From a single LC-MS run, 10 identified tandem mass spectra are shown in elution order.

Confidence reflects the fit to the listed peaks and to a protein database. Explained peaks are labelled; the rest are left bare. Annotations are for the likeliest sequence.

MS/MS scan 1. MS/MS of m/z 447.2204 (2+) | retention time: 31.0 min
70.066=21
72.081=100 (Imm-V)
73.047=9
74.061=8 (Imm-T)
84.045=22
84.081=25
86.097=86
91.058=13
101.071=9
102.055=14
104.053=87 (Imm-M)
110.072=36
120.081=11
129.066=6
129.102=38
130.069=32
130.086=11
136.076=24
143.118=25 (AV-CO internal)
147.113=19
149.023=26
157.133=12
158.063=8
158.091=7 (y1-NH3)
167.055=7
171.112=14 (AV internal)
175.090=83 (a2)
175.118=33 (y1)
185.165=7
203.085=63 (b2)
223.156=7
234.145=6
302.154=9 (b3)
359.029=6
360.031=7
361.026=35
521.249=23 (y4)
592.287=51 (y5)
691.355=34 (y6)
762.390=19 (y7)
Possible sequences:
1. MAVANTMR (99%)
Molecular formula: C35H64N12O11S2; Calculated mass: 892.4259 Da; Cleavages seen: 5 of 7; Precursor neutral mass: 892.426 Da

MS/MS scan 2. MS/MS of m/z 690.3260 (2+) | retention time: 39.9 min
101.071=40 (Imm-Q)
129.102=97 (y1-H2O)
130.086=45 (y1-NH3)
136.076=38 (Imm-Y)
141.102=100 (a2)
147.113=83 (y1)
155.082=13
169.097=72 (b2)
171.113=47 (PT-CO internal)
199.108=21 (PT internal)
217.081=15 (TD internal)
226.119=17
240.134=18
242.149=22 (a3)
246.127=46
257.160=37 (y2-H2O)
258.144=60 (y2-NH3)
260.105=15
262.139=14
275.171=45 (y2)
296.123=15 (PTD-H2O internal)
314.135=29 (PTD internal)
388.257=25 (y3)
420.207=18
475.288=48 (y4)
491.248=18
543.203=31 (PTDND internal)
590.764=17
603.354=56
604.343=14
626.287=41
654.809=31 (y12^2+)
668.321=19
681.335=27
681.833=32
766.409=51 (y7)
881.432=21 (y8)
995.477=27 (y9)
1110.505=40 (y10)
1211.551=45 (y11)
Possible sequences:
1. APTDNDYGASLQK (99%)
Molecular formula: C58H90N16O23; Calculated mass: 1378.6365 Da; Cleavages seen: 10 of 12; Precursor neutral mass: 1378.637 Da

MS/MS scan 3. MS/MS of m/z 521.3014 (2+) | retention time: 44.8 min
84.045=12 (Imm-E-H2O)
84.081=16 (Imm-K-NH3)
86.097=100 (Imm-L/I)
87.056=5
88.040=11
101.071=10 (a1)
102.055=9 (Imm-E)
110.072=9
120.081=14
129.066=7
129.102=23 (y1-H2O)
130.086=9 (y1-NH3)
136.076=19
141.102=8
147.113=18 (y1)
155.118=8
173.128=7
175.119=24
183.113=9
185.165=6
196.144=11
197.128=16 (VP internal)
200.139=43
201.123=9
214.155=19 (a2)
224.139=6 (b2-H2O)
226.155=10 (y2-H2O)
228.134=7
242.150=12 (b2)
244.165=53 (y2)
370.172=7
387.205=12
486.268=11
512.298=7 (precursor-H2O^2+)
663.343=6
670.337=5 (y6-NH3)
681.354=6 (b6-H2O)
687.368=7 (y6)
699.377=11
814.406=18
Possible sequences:
1. QIIQESVPK (99%)
Molecular formula: C46H80N12O15; Calculated mass: 1040.5866 Da; Cleavages seen: 4 of 8; Precursor neutral mass: 1040.588 Da

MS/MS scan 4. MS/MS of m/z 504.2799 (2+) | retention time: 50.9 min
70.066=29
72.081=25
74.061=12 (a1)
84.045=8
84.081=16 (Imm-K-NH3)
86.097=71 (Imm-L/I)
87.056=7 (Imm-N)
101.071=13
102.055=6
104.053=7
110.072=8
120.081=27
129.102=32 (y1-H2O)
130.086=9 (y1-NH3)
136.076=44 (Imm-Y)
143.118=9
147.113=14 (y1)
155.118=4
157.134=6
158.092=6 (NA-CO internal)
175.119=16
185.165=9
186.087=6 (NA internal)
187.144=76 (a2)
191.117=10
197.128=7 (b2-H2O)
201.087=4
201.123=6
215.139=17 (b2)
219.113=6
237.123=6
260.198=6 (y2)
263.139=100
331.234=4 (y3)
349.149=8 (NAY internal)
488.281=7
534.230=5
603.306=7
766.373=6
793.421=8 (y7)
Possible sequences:
1. TLNAYNALK (98%)
Molecular formula: C45H74N12O14; Calculated mass: 1006.5447 Da; Cleavages seen: 4 of 8; Precursor neutral mass: 1006.545 Da

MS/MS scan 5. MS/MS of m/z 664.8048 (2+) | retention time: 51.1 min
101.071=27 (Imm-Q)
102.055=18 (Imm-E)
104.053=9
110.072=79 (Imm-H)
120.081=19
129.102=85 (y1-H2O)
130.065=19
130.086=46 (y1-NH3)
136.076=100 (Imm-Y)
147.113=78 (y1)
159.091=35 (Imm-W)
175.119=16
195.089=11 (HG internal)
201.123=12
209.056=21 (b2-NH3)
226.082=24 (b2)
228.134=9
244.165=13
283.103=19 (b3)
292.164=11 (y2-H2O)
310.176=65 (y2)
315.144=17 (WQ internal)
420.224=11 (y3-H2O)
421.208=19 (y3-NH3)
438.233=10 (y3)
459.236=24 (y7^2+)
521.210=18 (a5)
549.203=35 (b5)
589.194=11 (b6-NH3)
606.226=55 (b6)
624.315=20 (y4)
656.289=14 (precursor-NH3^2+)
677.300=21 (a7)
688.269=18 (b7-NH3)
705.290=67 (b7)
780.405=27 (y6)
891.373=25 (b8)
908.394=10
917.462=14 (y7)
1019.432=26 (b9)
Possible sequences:
1. [-17.0265]-QNGEHGVWQYK (99%)
Molecular formula: C60H81N17O18; Calculated mass: 1327.5945 Da; Cleavages seen: 9 of 10; Precursor neutral mass: 1327.595 Da

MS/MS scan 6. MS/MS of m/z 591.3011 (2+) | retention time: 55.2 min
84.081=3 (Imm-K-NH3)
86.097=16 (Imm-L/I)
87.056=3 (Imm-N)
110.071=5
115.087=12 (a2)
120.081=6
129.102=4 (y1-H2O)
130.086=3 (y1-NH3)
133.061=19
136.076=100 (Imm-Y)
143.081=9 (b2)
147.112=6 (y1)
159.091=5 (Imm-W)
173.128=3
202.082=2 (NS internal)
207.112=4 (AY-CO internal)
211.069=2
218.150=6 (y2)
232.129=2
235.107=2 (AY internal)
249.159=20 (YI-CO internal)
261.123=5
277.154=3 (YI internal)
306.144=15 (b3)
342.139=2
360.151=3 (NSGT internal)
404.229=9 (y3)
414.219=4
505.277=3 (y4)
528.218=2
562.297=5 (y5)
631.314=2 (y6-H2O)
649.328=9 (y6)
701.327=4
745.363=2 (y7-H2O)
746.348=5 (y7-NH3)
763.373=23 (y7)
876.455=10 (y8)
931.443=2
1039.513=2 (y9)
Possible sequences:
1. AAYINSGTWAK (99%)
Molecular formula: C54H80N14O16; Calculated mass: 1180.5877 Da; Cleavages seen: 9 of 10; Precursor neutral mass: 1180.588 Da

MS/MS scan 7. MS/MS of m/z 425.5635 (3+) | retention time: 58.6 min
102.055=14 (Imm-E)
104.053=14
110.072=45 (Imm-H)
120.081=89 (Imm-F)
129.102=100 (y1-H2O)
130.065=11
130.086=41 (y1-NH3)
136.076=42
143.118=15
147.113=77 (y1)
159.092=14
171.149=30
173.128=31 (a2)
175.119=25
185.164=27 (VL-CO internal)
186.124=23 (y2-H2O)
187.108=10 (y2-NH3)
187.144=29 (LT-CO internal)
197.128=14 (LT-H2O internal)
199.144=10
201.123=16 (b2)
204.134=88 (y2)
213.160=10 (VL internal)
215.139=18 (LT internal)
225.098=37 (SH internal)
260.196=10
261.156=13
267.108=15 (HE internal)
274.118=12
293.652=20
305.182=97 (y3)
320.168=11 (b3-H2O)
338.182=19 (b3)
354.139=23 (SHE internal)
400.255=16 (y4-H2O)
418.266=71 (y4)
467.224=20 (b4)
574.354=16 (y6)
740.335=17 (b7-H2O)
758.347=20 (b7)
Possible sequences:
1. LSHEFSGVLTGK (99%)
Molecular formula: C57H91N15O18; Calculated mass: 1273.6667 Da; Cleavages seen: 9 of 11; Precursor neutral mass: 1273.669 Da

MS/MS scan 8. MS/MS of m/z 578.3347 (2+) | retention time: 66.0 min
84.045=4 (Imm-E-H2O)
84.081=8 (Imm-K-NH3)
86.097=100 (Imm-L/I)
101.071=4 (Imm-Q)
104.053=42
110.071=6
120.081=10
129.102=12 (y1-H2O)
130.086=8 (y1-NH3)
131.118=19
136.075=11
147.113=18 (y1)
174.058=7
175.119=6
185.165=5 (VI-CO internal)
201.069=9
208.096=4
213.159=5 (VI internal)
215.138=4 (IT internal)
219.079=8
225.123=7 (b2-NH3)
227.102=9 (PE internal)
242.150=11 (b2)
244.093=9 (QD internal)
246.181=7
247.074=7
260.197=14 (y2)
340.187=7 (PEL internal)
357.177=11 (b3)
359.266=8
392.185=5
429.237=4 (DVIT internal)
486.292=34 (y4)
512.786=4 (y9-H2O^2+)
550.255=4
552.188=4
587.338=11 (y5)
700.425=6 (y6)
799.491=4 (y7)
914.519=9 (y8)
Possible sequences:
1. IQDVITPELK (99%)
Molecular formula: C52H90N12O17; Calculated mass: 1154.6547 Da; Cleavages seen: 7 of 9; Precursor neutral mass: 1154.655 Da

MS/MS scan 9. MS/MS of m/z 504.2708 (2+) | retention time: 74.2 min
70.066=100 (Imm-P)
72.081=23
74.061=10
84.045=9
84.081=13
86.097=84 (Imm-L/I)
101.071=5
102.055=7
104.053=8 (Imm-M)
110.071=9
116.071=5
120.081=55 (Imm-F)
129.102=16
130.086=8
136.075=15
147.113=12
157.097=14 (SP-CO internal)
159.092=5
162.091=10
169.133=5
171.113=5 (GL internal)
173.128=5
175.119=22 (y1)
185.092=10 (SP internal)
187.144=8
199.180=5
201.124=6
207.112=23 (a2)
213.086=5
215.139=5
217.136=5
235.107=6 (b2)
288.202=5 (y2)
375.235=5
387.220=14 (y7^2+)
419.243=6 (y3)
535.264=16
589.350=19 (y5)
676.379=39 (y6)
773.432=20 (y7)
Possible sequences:
1. FSPSGLMIR (99%)
Molecular formula: C45H74N12O12S; Calculated mass: 1006.5270 Da; Cleavages seen: 6 of 8; Precursor neutral mass: 1006.527 Da

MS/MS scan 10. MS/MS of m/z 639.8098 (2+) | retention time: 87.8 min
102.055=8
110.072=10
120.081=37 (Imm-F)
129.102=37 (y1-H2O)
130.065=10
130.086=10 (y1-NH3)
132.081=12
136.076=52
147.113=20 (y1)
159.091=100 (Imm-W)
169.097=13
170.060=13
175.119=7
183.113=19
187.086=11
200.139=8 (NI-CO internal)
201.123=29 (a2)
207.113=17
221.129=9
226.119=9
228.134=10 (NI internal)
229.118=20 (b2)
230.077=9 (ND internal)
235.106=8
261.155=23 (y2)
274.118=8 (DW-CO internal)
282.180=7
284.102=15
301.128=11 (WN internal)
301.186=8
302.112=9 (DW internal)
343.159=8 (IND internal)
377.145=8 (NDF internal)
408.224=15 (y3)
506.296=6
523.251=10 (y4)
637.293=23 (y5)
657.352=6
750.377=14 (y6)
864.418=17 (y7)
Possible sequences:
1. LDWNINDFNK (99%)
Molecular formula: C58H83N15O18; Calculated mass: 1277.6041 Da; Cleavages seen: 8 of 9; Precursor neutral mass: 1277.605 Da

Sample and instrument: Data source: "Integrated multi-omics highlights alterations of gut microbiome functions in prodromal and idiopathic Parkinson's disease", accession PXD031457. Sample conditions: organism: human gut metagenome; material: feces. Peptides were generated by digestion with trypsin. Data acquired on Q Exactive HF.